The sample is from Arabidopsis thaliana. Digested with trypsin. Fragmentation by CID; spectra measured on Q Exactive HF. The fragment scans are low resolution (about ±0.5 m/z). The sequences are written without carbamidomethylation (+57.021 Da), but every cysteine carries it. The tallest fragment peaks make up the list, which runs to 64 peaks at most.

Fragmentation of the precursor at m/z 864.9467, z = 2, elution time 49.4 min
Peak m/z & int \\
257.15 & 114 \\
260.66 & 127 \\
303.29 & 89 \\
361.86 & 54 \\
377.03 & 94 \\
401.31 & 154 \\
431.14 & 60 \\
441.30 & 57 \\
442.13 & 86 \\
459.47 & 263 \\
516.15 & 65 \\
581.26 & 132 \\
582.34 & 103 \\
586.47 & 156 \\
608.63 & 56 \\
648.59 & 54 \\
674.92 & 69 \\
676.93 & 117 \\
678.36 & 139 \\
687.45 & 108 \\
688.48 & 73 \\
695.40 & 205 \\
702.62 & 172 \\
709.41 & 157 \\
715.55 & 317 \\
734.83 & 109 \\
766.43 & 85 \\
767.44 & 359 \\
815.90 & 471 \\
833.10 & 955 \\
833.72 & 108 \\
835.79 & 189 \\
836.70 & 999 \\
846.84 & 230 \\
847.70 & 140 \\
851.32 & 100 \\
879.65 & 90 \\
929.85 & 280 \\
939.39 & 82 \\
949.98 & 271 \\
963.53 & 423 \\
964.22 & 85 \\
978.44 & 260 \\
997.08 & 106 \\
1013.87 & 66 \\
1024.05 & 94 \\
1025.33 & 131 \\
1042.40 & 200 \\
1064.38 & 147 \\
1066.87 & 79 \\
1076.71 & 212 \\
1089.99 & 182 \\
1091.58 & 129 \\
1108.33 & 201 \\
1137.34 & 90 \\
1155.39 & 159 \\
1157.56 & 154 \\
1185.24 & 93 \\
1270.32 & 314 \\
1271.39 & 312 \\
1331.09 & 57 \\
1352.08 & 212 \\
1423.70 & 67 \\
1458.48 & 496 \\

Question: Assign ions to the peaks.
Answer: 459.47 y_4 | 687.45 y_6 +LD | 963.53 y_8 +YI | 1076.71 y_9 +L | 676.93 y_11++ +EM[Oxidation] | 1423.70 y_12 +A | 377.03 b_4 | 766.43 b_7 +EM[Oxidation]L | 1042.40 b_9 +YI | 1155.39 b_10 +L | 1270.32 b_11 +D | 257.15 y_2-H2O | 441.30 y_4-H2O | 1271.39 b_11 isotope

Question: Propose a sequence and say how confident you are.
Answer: AAYAEM[Oxidation]LYILDPSKK (99%)

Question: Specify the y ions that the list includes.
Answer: y4, y6, y8, y9, y11 and y12.